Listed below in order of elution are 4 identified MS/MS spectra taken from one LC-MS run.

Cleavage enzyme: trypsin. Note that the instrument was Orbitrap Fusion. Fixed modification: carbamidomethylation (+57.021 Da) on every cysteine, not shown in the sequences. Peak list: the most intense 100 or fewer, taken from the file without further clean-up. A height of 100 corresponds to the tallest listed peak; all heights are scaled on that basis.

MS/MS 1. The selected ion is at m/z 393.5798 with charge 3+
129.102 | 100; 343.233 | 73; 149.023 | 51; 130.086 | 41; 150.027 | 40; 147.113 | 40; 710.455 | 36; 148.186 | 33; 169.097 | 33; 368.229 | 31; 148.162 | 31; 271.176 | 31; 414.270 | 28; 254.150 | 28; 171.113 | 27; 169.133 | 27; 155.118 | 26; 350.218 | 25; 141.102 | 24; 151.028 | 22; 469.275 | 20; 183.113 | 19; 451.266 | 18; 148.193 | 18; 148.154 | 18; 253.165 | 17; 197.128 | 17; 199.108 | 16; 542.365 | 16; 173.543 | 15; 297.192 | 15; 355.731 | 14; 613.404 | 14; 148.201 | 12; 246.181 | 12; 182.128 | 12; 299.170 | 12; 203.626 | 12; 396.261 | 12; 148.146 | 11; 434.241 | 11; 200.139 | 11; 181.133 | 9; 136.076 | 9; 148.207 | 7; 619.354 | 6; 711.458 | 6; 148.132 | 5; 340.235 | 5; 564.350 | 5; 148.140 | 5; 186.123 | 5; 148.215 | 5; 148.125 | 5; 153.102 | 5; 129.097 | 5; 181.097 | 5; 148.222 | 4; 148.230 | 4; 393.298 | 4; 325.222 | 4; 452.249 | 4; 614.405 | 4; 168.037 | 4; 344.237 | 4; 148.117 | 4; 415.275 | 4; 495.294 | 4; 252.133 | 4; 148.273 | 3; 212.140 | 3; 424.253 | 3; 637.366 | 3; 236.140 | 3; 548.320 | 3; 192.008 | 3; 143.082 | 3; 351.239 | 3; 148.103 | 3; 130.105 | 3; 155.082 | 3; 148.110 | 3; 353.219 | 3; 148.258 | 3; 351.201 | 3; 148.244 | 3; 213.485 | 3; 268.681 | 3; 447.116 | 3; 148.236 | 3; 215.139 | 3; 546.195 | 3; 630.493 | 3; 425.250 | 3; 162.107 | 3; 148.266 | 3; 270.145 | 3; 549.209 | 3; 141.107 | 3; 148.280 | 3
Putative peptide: KAAPTPAKVPAK
Conf.: secure
Runners-up: nothing close
What each peak is: 147.113 (y1), 414.270 (y4), 542.365 (y5), 613.404 (y6), 710.455 (y7), 355.731 (y7++), 200.139 (b2), 271.176 (b3), 368.229 (b4), 469.275 (b5), 637.366 (b7), 129.102 (y1-H2O), 130.086 (y1-NH3), 297.192 (y3-H2O), 396.261 (y4-H2O), 182.128 (b2-H2O), 183.113 (b2-NH3), 253.165 (b3-H2O), 254.150 (b3-NH3), 350.218 (b4-H2O), 351.201 (b4-NH3), 451.266 (b5-H2O), 452.249 (b5-NH3), 548.320 (b6-H2O), 619.354 (b7-H2O), 424.253 (b9-NH3++), 340.235 (a4), 252.133 (internal-APT-H2O), 270.145 (internal-APT), 325.222 (internal-KVP), 495.294 (internal-PTPAK), 564.350 (internal-PAKVPA), 130.105 (y1-H2O M+1), 148.117 (y1 M+1), 415.275 (y4 M+1), 614.405 (y6 M+1), 711.458 (y7 M+1)

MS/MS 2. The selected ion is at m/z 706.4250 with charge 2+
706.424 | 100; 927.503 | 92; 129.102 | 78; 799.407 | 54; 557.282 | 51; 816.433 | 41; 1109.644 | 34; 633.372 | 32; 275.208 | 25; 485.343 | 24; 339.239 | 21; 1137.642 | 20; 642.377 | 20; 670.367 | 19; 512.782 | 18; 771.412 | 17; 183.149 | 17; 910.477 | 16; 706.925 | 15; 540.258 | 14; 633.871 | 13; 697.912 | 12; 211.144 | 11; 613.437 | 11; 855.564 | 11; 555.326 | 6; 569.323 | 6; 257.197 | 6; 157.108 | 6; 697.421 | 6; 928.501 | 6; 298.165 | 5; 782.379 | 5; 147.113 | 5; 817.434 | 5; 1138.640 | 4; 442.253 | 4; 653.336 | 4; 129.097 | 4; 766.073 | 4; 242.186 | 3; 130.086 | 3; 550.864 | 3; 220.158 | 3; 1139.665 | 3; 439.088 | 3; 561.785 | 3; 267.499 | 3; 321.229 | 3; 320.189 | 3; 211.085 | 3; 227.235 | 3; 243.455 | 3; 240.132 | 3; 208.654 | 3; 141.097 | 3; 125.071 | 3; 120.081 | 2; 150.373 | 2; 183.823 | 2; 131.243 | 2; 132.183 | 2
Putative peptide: RWVDLEKPLKK
Conf.: secure
Runners-up: nothing close
What each peak is: 147.113 (y1), 275.208 (y2), 485.343 (y4), 613.437 (y5), 855.564 (y7), 442.253 (b3), 557.282 (b4), 670.367 (b5), 799.407 (b6), 927.503 (b7), 512.782 (b8++), 1137.642 (b9), 569.323 (b9++), 633.372 (b10++), 129.102 (y1-H2O), 130.086 (y1-NH3), 257.197 (y2-H2O), 540.258 (b4-NH3), 653.336 (b5-NH3), 782.379 (b6-NH3), 910.477 (b7-NH3), 771.412 (a6), 1109.644 (a9), 697.421 (p-H2O++), 697.912 (p-NH3++), 706.424 (p++), 183.149 (internal-PL-CO), 211.144 (internal-PL), 242.186 (internal-LK), 339.239 (internal-KPL), 633.871 (b10++ M+1), 706.925 (p++ M+1), 928.501 (b7 M+1), 1138.640 (b9 M+1)

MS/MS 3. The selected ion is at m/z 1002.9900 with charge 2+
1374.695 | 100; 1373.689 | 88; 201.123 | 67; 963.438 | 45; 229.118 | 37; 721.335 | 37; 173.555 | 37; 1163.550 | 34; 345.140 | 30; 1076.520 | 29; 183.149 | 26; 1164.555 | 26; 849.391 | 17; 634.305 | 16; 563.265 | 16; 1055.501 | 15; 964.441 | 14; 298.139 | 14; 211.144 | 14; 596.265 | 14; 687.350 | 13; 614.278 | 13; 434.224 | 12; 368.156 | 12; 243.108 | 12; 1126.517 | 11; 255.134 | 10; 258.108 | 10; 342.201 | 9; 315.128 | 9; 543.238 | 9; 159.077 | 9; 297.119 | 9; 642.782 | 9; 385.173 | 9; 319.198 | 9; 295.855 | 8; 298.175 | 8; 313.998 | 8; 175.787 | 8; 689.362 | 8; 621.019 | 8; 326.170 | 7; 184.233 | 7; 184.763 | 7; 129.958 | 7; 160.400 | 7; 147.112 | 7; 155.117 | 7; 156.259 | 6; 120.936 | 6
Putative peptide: DLSSTGAPLSLNQSAEDATK
Conf.: secure
Runners-up: nothing close
What each peak is: 147.112 (y1), 319.198 (y3), 434.224 (y4), 563.265 (y5), 634.305 (y6), 721.335 (y7), 849.391 (y8), 963.438 (y9), 1076.520 (y10), 1163.550 (y11), 1373.689 (y13), 687.350 (y13++), 229.118 (b2), 298.139 (b3-H2O), 385.173 (b4-H2O), 543.238 (b6-H2O), 614.278 (b7-H2O), 201.123 (a2), 159.077 (internal-TG), 183.149 (internal-PL-CO), 211.144 (internal-PL), 243.108 (internal-NQ), 298.175 (internal-PLS), 964.441 (y9 M+1), 1164.555 (y11 M+1), 1374.695 (y13 M+1)

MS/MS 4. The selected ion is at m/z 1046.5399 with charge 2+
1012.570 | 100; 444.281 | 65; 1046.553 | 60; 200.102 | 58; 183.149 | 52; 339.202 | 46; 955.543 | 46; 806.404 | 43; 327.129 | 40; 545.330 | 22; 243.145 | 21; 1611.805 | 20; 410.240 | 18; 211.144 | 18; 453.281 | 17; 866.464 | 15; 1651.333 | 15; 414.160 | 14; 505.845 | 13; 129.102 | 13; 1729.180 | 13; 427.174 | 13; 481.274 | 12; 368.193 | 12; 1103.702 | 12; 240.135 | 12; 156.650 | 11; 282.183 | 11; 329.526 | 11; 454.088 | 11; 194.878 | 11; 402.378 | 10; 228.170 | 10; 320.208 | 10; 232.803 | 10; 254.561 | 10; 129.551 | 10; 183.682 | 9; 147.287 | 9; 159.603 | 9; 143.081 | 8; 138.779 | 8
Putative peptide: AAGAPLPNDSWGPLAETPTVK
Conf.: probable
Runners-up: nothing close
What each peak is: 444.281 (y4), 545.330 (y5), 955.543 (y9), 1012.570 (y10), 1611.805 (y15), 806.404 (y15++), 143.081 (b2), 200.102 (b3), 368.193 (b5), 481.274 (b6), 129.102 (y1-H2O), 228.170 (y2-H2O), 453.281 (a6), 183.149 (internal-PL-CO), 211.144 (internal-PL), 282.183 (internal-APL), 327.129 (internal-PND), 339.202 (internal-GAPL), 414.160 (internal-PNDS)